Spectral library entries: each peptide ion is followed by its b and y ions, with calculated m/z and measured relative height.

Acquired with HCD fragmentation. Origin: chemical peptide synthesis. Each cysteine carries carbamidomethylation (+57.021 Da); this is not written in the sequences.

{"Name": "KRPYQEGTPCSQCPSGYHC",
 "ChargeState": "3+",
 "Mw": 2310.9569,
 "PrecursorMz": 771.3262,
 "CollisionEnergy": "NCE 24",
 "msms": [[179.048,46,"y1"],[285.203,6,"b2"],[316.107,12,"y2"],[360.642,5,"y6^2"],[440.657,7,"y7^2"],[480.749,29,"b8^2"],[536.192,6,"y4"],[548.203,3,"y9^2"],[609.290,11,"b10^2"],[623.224,3,"y5"],[652.806,8,"b11^2"],[676.744,100,"y11^2"],[716.836,26,"b12^2"],[720.277,49,"y6"],[796.851,47,"b13^2"],[802.421,4,"b6"],[859.442,5,"b7"],[880.308,22,"y7"],[960.490,41,"b8"],[998.936,8,"b17^2"],[1008.366,5,"y8"],[1014.388,8,"y17^2"],[1067.465,11,"b18^2"],[1095.398,12,"y9"],[1352.482,20,"y11"]]}

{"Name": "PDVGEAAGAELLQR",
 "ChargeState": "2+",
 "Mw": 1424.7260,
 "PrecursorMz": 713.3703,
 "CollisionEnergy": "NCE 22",
 "msms": [[175.119,11,"y1"],[213.087,36,"b2"],[303.178,12,"y2"],[312.155,38,"b3"],[369.177,11,"b4"],[416.262,11,"y3"],[498.219,41,"b5"],[529.346,15,"y4"],[569.257,37,"b6"],[607.330,23,"y12^2"],[640.294,42,"b7"],[658.388,20,"y5"],[664.844,3,"y13^2"],[697.315,7,"b8"],[729.425,18,"y6"],[768.352,13,"b9"],[786.447,100,"y7"],[857.484,70,"y8"],[897.395,10,"b10"],[928.521,67,"y9"],[1010.479,9,"b11"],[1057.564,17,"y10"],[1114.585,56,"y11"],[1123.563,8,"b12"],[1213.654,24,"y12"],[1251.622,8,"b13"],[1328.680,8,"y13"]]}

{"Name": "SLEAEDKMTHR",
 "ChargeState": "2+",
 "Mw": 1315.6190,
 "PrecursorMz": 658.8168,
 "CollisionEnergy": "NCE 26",
 "msms": [[175.119,100,"y1"],[201.123,89,"b2"],[401.203,31,"b4"],[494.237,88,"y8^2"],[558.759,97,"y9^2"],[672.361,54,"y5"],[787.388,30,"y6"],[916.431,49,"y7"],[987.468,52,"y8"]]}

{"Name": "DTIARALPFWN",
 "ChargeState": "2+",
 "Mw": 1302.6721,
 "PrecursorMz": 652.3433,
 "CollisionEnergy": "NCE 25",
 "msms": [[133.061,8,"y1"],[217.082,2,"b2"],[319.140,18,"y2"],[330.166,1,"b3"],[371.216,1,"b7^2"],[419.743,5,"b8^2"],[466.208,2,"y3"],[493.277,2,"b9^2"],[544.306,1,"y9^2"],[557.304,2,"b5"],[563.261,49,"y4"],[586.317,9,"b10^2"],[628.341,4,"b6"],[676.345,2,"y5"],[741.425,100,"b7"],[838.478,2,"b8"],[903.484,2,"y7"],[974.521,4,"y8"],[985.547,62,"b9"],[1087.605,2,"y9"],[1171.626,14,"b10"]]}

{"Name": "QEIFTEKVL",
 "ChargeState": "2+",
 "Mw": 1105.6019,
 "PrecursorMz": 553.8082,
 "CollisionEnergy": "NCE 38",
 "msms": [[132.102,58,"y1"],[231.170,31,"y2"],[258.108,100,"b2"],[359.265,52,"y3"],[368.716,2,"y6^2"],[371.193,33,"b3"],[438.727,2,"b7^2"],[518.261,5,"b4"],[589.356,27,"y5"],[736.424,16,"y6"],[748.351,6,"b6"],[849.508,4,"y7"]]}

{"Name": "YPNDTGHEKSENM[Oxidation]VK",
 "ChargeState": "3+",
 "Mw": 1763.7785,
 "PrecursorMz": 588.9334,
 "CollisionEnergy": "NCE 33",
 "msms": [[147.113,13,"y1"],[246.181,5,"y2"],[261.123,14,"b2"],[375.166,2,"b3"],[393.164,6,"b7^2"],[393.217,3,"y3"],[426.218,7,"y7^2"],[457.686,2,"b8^2"],[490.193,5,"b4"],[490.740,5,"y8^2"],[507.260,10,"y4"],[521.733,3,"b9^2"],[559.269,7,"y9^2"],[565.249,2,"b10^2"],[587.780,8,"y10^2"],[629.770,2,"b11^2"],[636.302,5,"y5"],[638.304,32,"y11^2"],[648.262,3,"b6"],[686.792,7,"b12^2"],[695.817,38,"y12^2"],[723.334,28,"y6"],[752.838,100,"y13^2"],[785.321,5,"b7"],[801.365,88,"y14^2"],[851.429,14,"y7"],[980.472,8,"y8"],[1275.600,3,"y11"]]}

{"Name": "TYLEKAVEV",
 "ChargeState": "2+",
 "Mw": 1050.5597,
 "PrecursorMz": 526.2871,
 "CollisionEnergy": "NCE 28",
 "msms": [[118.086,27,"y1"],[247.129,6,"y2"],[265.118,65,"b2"],[378.202,8,"b3"],[394.232,3,"y7^2"],[403.226,3,"b7^2"],[417.234,2,"y4"],[475.763,3,"y8^2"],[507.245,4,"b4"],[545.329,14,"y5"],[635.340,2,"b5"],[674.372,29,"y6"],[706.377,13,"b6"],[787.456,100,"y7"],[805.445,18,"b7"],[934.488,22,"b8"],[950.519,6,"y8"]]}

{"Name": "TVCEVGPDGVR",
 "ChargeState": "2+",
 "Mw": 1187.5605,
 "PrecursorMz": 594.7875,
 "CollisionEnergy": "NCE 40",
 "msms": [[175.119,100,"y1"],[201.123,61,"b2"],[331.209,95,"y3"],[361.154,21,"b3"],[446.236,13,"y4"],[543.289,24,"y5"],[600.310,78,"y6"],[699.378,57,"y7"],[828.421,31,"y8"],[988.452,64,"y9"]]}

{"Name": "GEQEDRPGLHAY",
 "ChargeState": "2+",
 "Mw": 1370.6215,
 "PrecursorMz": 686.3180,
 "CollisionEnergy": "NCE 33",
 "msms": [[182.081,12,"y1"],[187.071,18,"b2"],[253.118,12,"y2"],[315.130,8,"b3"],[390.177,26,"y3"],[407.222,3,"y7^2"],[444.173,3,"b4"],[464.735,2,"y8^2"],[491.733,4,"b9^2"],[503.261,4,"y4"],[529.257,4,"y9^2"],[559.199,3,"b5"],[560.263,98,"b10^2"],[593.286,14,"y10^2"],[595.781,41,"b11^2"],[657.336,15,"y6"],[657.807,2,"y11^2"],[715.301,20,"b6"],[813.437,15,"y7"],[869.375,12,"b8"],[928.464,14,"y8"],[982.459,100,"b9"],[1057.506,16,"y9"],[1119.518,11,"b10"],[1185.565,7,"y10"]]}

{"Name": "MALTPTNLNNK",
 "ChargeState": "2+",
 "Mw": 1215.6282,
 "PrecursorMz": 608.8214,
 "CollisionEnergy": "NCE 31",
 "msms": [[147.113,1,"y1"],[203.085,46,"b2"],[261.156,3,"y2"],[316.169,24,"b3"],[375.199,8,"y3"],[400.717,25,"y7^2"],[417.217,13,"b4"],[451.241,6,"y8^2"],[488.283,4,"y4"],[602.326,6,"y5"],[703.373,6,"y6"],[800.426,100,"y7"],[901.474,31,"y8"],[1014.558,13,"y9"],[1085.595,5,"y10"]]}

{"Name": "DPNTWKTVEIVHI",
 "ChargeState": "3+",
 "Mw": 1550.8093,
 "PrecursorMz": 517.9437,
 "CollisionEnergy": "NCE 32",
 "msms": [[132.102,13,"y1"],[213.087,20,"b2"],[241.160,2,"y4^2"],[269.161,100,"y2"],[305.682,1,"y5^2"],[327.130,7,"b3"],[355.216,5,"y6^2"],[368.229,30,"y3"],[371.680,1,"b6^2"],[405.740,2,"y7^2"],[422.203,3,"b7^2"],[428.178,13,"b4"],[481.313,21,"y4"],[562.827,13,"y9^2"],[592.801,1,"b10^2"],[610.356,52,"y5"],[613.351,15,"y10^2"],[614.257,4,"b5"],[670.372,21,"y11^2"],[709.424,16,"y6"],[718.898,3,"y12^2"],[742.352,3,"b6"],[810.472,20,"y7"],[843.400,6,"b7"],[938.567,5,"y8"],[1184.595,1,"b10"]]}

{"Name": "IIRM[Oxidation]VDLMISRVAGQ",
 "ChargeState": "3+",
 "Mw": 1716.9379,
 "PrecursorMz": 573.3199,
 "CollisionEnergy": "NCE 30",
 "msms": [[147.076,38,"y1"],[204.098,21,"y2"],[227.175,6,"b2"],[265.656,1,"y5^2"],[265.660,1,"b4^2"],[275.135,6,"y3"],[365.714,8,"y7^2"],[372.707,24,"b6^2"],[374.203,3,"y4"],[383.277,2,"b3"],[429.249,7,"b7^2"],[431.234,4,"y8^2"],[494.770,4,"b8^2"],[530.305,14,"y5"],[530.312,14,"b4"],[617.337,91,"y6"],[629.380,3,"b5"],[672.878,12,"b11^2"],[722.412,9,"b12^2"],[730.421,100,"y7"],[744.407,52,"b6"],[746.392,15,"y13^2"],[757.931,28,"b13^2"],[786.442,19,"b14^2"],[802.934,3,"y14^2"],[857.491,50,"b7"],[861.461,31,"y8"],[974.545,5,"y9"],[988.532,28,"b8"]]}

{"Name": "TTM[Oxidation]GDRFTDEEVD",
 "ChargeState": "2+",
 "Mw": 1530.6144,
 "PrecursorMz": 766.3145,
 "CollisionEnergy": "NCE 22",
 "msms": [[134.045,2,"y1"],[203.103,3,"b2"],[233.113,19,"y2"],[350.138,1,"b3"],[362.156,4,"y3"],[491.198,1,"y4"],[521.219,2,"b9^2"],[522.186,1,"b5"],[585.740,8,"b10^2"],[606.225,1,"y5"],[650.262,100,"b11^2"],[665.267,2,"y11^2"],[678.288,2,"b6"],[699.796,57,"b12^2"],[707.273,1,"y6"],[715.791,1,"y12^2"],[825.356,2,"b7"],[854.341,1,"y7"],[926.404,4,"b8"],[1010.443,1,"y8"],[1041.431,4,"b9"],[1125.469,1,"y9"],[1170.473,6,"b10"],[1182.491,2,"y10"],[1299.516,21,"b11"],[1329.526,2,"y11"]]}

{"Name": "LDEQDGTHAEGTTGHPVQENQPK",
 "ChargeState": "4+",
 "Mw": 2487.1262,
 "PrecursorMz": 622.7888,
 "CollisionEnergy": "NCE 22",
 "msms": [[229.118,43,"b2"],[244.166,2,"y2"],[358.161,9,"b3"],[448.691,3,"b8^2"],[470.248,13,"y8^2"],[484.209,2,"b9^2"],[486.219,4,"b4"],[517.222,2,"b15^3"],[548.731,3,"b10^2"],[567.289,1,"y10^2"],[577.280,3,"y16^3"],[582.596,3,"b17^3"],[601.246,5,"b5"],[610.962,3,"y17^3"],[615.310,2,"y5"],[617.812,1,"y11^2"],[629.970,23,"y18^3"],[668.312,35,"y19^3"],[696.847,6,"y13^2"],[706.310,2,"b20^3"],[710.998,32,"y20^3"],[743.368,4,"y6"],[748.997,4,"b21^3"],[754.012,100,"y21^3"],[761.368,5,"y14^2"],[775.329,6,"b15^2"],[792.355,80,"y22^3"],[796.887,4,"y15^2"],[939.489,3,"y8"]]}